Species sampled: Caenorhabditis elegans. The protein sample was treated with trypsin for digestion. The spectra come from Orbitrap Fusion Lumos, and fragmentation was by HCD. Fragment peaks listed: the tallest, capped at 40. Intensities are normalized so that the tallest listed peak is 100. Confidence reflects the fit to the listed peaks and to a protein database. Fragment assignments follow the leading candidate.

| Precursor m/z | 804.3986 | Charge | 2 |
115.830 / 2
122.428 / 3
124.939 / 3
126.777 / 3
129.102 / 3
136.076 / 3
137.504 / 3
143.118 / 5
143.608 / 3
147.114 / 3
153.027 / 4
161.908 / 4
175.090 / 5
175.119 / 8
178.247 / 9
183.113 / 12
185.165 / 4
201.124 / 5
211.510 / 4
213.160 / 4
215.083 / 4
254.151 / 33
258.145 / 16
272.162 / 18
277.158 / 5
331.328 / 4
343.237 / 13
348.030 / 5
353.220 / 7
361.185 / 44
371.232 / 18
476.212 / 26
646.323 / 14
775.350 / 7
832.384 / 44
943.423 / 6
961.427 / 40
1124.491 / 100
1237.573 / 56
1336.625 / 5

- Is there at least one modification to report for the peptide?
  Yes: deamidation on N12.

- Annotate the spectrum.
  175.119 y1 | 361.185 y3 | 476.212 y4 | 646.323 y6 | 832.384 y8 | 961.427 y9 | 1124.491 y10 | 1237.573 y11 | 201.124 b2 | 272.162 b3 | 371.232 b4 | 943.423 y9-H2O | 183.113 b2-H2O | 254.151 b3-H2O | 353.220 b4-H2O | 343.237 a4 | 185.165 internal VL-CO | 213.160 internal VL | 258.145 internal SAV | 277.158 internal LY | 136.076 imm(Y)

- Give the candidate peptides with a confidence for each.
  ISAVLYEGEAVN[+0.9840]GER
ID confidence: almost certain

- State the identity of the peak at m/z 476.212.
  m/z 476.212 represents y4, namely the last 4 residues (NGER), charge 1+.

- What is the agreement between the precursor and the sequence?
  From the calculated m/z, 804.3992, an error of -0.8 ppm follows.

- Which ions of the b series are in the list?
  b2, b3 and b4.

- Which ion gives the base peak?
  Ion y10 is the peak at m/z 1124.491: the last 10 residues (YEGEAVNGER), charge 1+.